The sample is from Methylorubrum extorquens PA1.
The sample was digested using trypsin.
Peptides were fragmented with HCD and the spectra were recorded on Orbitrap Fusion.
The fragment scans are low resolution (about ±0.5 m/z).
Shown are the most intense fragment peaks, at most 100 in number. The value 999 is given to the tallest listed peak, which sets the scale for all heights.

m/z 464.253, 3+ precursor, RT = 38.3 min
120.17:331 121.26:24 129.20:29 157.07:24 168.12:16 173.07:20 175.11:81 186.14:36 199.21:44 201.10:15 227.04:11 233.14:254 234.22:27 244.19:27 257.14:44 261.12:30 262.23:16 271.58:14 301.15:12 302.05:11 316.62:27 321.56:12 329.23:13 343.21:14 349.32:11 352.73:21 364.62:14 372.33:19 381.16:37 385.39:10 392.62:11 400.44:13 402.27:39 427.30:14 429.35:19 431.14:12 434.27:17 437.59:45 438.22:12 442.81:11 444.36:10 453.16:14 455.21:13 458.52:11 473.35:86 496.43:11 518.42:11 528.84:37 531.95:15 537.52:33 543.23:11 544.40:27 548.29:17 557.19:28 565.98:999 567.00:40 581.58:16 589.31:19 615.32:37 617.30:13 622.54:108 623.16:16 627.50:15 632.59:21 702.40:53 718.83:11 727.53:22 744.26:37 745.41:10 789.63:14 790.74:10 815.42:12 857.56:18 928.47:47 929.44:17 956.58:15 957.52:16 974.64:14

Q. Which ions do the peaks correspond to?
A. 175.11 -> y1, 402.27 -> y3, 316.62 -> y5(2+), 381.16 -> y6(2+), 437.59 -> y7(2+), 473.35 -> y8(2+), 537.52 -> y9(2+), 565.98 -> y10(2+), 622.54 -> y11(2+), 261.12 -> b2, 157.07 -> y1-H2O, 615.32 -> y5-NH3, 928.47 -> y8-NH3, 233.14 -> a2, 120.17 -> imm F, 929.44 -> y8-NH3 isotope

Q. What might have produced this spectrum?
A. FIGQAIETEARR
Confidence in the match: firm, 99%
Close rivals: -